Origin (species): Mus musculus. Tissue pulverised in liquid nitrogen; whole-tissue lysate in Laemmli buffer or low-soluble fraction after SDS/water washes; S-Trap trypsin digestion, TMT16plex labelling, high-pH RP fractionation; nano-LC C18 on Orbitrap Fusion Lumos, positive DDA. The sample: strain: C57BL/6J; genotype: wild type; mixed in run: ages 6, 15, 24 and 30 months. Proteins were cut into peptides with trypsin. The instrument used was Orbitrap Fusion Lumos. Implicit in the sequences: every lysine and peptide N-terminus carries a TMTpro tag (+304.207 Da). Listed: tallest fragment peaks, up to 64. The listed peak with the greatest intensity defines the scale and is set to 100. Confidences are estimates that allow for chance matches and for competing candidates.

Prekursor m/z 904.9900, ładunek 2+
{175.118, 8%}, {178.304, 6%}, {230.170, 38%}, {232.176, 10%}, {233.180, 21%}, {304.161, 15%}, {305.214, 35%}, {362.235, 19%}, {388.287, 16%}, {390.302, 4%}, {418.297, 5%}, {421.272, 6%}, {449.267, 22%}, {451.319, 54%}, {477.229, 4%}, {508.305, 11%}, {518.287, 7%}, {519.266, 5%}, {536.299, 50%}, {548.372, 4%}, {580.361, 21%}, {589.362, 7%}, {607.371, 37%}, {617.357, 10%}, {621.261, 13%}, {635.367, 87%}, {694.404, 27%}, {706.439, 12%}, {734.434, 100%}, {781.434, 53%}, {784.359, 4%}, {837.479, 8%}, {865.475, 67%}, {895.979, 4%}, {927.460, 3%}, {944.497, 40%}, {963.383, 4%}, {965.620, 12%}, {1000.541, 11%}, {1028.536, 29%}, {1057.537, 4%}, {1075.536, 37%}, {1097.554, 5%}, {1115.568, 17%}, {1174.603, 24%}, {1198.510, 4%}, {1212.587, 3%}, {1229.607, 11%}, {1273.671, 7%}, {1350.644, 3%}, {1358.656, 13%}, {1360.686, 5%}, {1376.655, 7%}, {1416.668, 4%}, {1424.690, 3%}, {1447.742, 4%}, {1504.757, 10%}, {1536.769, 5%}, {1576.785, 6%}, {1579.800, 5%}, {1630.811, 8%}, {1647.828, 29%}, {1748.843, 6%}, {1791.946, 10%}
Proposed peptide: GSSVVMYSNEK - 99%
Mods: only the fixed ones
Chemical formula: C66[13C]14H131N15[15N]4O25S
Precursor error: +1.1 ppm
Bonds covered: 10 of 10
From protein: Sphingosine-1-phosphate lyase 1 (Sgpl1, Q8R0X7)
Residues: 360-370
Residues whose order the peaks leave open: none
What each peak is: b_5 (734.434), b_4 (635.367), b_6 (865.475), y_1 (451.319), y_4 (781.434), b_3 (536.299), y_5 (944.497), y_6 (1075.536), a_4 (607.371), tag ion (305.214), b_7 (1028.536), y_3 (694.404), y_7 (1174.603), b_2 (449.267), y_2 (580.361), b_1 (362.235), b_8 (1115.568), b_10 (1358.656), a_5 (706.439), a_7 (1000.541), b_9 (1229.607), a_3 (508.305), b_4-H2O (617.357), a_6 (837.479), y_8 (1273.671), b_3-H2O (518.287), a_2 (421.272), b_8-H2O (1097.554), y_6-H2O (1057.537), y_10 (1447.742), precursor-H2O^2+ (895.979), b_9-NH3 (1212.587)